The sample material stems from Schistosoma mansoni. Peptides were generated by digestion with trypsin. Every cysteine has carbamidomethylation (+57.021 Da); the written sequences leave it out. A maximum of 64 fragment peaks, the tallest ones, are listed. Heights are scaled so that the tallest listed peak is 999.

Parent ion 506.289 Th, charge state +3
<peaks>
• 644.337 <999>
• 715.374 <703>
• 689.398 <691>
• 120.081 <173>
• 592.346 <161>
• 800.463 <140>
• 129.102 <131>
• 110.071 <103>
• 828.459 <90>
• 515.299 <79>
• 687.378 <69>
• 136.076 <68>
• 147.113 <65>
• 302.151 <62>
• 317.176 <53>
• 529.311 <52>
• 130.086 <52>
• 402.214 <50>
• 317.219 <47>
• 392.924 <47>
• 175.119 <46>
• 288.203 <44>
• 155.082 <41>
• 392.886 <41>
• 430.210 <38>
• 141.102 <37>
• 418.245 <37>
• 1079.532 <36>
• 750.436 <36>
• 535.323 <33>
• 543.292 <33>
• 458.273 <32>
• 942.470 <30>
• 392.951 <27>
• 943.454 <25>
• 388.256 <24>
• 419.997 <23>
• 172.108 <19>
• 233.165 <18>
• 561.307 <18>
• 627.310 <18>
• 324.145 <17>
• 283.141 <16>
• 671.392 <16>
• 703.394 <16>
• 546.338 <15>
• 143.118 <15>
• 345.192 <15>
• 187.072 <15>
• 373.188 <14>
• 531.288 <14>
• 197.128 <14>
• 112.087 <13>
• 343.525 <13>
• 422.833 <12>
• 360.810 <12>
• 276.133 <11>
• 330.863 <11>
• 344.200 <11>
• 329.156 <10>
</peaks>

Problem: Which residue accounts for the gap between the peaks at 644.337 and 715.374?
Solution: The distance between the peaks is 71.037, which fits the residue mass of alanine (A), 71.037.

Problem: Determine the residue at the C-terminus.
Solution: Residue: lysine (K).

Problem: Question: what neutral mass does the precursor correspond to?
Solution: The expression (m/z − 1.00728) × 3 evaluates to 1515.845 Da.

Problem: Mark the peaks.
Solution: 112.087 Imm-R-NH3; 120.081 Imm-F; 129.102 y1-H2O; 130.086 y1-NH3; 147.113 y1; 155.082 int PG; 187.072 int AD; 276.133 int GFA; 302.151 int PGF; 317.219 y3; 345.192 b3; 373.188 int PGFA; 388.256 y4; 430.210 int PGFAG; 458.273 b4; 529.311 b5; 535.323 y5; 543.292 int PGFAGL; 592.346 y6; 627.310 b6-NH3; 644.337 b6; 687.378 a7; 689.398 y7; 715.374 b7; 800.463 a8; 828.459 b8

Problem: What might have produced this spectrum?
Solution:
- RTSLADAIPGFAGLK: 99%

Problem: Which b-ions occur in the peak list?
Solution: b3, b4, b5, b6, b7 and b8.

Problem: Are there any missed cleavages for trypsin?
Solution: Missed cleavages: 1; C-terminal to R1.

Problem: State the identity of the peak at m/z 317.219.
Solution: The ion observed at m/z 317.219 is y3. It represents the last 3 residues (GLK), charge 1+.

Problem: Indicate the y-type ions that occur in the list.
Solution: y1, y3, y4, y5, y6 and y7.